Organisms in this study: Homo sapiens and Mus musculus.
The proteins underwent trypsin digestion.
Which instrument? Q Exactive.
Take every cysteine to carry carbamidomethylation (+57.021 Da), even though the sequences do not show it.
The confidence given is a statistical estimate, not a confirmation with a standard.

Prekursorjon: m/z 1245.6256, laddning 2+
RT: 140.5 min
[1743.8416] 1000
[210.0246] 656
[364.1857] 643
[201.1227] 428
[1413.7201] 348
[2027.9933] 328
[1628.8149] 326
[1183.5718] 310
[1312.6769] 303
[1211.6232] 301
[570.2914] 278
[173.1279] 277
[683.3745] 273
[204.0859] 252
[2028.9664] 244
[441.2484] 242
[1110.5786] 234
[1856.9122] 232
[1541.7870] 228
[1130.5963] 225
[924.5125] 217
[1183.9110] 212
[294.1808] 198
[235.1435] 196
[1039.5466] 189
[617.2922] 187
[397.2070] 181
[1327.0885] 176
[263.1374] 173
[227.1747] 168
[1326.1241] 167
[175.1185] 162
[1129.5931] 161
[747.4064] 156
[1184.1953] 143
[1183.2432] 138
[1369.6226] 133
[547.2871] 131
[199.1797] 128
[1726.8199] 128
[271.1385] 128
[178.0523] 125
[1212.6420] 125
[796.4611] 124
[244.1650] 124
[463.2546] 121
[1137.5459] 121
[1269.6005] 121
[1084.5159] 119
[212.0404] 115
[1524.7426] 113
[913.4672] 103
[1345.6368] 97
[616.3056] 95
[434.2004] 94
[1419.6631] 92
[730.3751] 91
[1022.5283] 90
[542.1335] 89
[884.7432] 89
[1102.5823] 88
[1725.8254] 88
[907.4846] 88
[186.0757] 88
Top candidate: TVYVGNLN[Deamidated]SQTTTADQLLEFFK
Assignment confidence: 99%
Matched intensity: 63%; Bonds covered: 18 of 21; Residues whose order the peaks leave open: T1-V2, G5-N6, F21-K22
Ions assigned:
294.1808: y2
441.2484: y3
570.2914: y4
683.3745: y5
796.4611: y6
924.5125: y7
1039.5466: y8
1110.5786: y9
1211.6232: y10
1312.6769: y11
1413.7201: y12
1541.7870: y13
1628.8149: y14
1743.8416: y15
1856.9122: y16
2027.9933: y18
201.1227: b2
364.1857: b3
463.2546: b4
747.4064: b7
907.4846: y7-NH3
1022.5283: y8-NH3
1524.7426: y13-NH3
1725.8254: y15-H2O
1726.8199: y15-NH3
616.3056: b6-H2O
617.2922: b6-NH3
730.3751: b7-NH3
173.1279: a2
199.1797: internal LL-CO
227.1747: internal LL
235.1435: internal VY-CO
263.1374: internal VY
271.1385: internal VGN
434.2004: internal YVGN